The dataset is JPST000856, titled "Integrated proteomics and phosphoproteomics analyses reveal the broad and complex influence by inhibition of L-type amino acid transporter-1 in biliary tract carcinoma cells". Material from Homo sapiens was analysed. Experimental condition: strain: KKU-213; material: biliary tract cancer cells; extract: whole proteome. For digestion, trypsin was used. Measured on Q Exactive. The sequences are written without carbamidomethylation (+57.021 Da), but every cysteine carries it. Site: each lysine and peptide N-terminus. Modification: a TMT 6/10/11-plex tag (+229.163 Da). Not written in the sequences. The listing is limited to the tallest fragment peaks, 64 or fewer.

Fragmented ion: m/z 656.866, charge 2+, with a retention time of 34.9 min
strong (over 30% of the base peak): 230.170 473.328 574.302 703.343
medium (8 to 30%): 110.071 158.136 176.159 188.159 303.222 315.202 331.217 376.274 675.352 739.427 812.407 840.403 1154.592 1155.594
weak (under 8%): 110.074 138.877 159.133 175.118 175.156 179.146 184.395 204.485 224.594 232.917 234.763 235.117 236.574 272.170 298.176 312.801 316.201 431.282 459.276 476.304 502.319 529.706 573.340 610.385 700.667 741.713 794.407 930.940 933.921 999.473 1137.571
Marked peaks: 110.07 = Imm-H, 230.17 = whole tag, 235.12 = internal HP, 303.22 = a1, 331.22 = b1, 376.27 = y1, 431.28 = a2, 459.28 = b2, 473.33 = y2, 574.30 = b3, 610.39 = y3, 675.35 = a4, 703.34 = b4, 739.43 = y4, 812.41 = a5, 840.40 = b5
Suggested sequence: TQDEHPK (very high, 99%)
Modifications: only the fixed ones; Chemical formula: C51[13C]8H95N13[15N]2O18; Explained intensity: 72%; Bond coverage: 6 of 6; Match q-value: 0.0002; Observed mass: 1311.717 Da; Order not shown by the fragments: none